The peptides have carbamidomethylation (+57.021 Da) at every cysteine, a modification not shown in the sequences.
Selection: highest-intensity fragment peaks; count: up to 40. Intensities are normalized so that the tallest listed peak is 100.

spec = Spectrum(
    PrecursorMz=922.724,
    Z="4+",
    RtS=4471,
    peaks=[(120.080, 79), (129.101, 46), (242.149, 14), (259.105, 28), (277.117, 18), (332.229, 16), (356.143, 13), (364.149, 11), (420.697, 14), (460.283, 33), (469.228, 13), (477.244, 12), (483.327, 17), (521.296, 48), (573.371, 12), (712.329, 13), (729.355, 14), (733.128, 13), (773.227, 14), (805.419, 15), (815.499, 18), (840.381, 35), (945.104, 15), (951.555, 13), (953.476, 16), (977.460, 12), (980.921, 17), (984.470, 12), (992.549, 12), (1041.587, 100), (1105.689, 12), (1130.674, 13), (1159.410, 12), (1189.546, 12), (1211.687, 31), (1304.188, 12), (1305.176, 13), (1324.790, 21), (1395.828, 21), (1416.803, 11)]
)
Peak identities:
m/z 332.229: y3 +KGK
m/z 460.283: y4 +Q
m/z 573.371: y5 +I
m/z 815.499: y7 +EL
m/z 1041.587: y9 +PE
m/z 521.296: y9++
m/z 1211.687: y11 +GL
m/z 1324.790: y12 +I
m/z 1395.828: y13 +A
m/z 1304.188: y23++
m/z 277.117: b2 +[Acetyl]-SF
m/z 364.149: b3 +S
m/z 712.329: b6 +GKY
m/z 840.381: b7 +Q
m/z 420.697: b7++
m/z 953.476: b8 +L
m/z 477.244: b8++
m/z 129.101: y1-H2O
m/z 992.549: y18-H2O++
m/z 259.105: b2-H2O
m/z 242.149: int. QL
m/z 356.143: int. PEE
m/z 469.228: int. LPEE
m/z 483.327: int. LIQK
m/z 120.080: F immonium
Potential peptides:
1) [Acetyl]-SFSGKYQLQSQENFEAFMKAIGLPEELIQKGK: strong
Mods: acetylation on the N-terminus | Formula: C167H259N41O51S | Share of listed intensity explained: 77% | Bonds covered: 14 of 31 | Protein match: Fatty acid-binding protein, liver (FABP1, P07148) | Location: 2-33 | Observed mass: 3686.867 Da | Residues the ladder does not order: S1-F2, G4-Y6, S10-K19, G22-L23, P24-E25, E26-L27, K30-K32

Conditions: Species sampled: Homo sapiens. Recorded for this sample: clinical group: histologically normal; time: fetal; material: liver; extract: basic reversed-phase peptide fractionation; method: basic reversed-phase fractionation, LTQ Orbitrap Elite; fraction: 03. Digestion was done with trypsin. The peptide ions were fragmented by HCD.